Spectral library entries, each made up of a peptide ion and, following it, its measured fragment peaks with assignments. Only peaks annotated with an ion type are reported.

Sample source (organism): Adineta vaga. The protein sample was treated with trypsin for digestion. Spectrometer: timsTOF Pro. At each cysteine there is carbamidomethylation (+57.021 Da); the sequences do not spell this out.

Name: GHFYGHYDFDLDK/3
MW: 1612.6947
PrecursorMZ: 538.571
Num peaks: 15
342.156 327 b3
375.224 184 y3
378.133 160 int(DFD)
505.220 170 b4
541.193 244 int(YDFD)
562.243 157 b5
620.244 517 b10(2+)
637.320 375 y5
671.306 342 a6
699.301 561 b6
752.351 707 y6
915.412 874 y7
977.394 338 b8
1109.486 234 y9
1419.623 999 y11
Probability correct: 0.99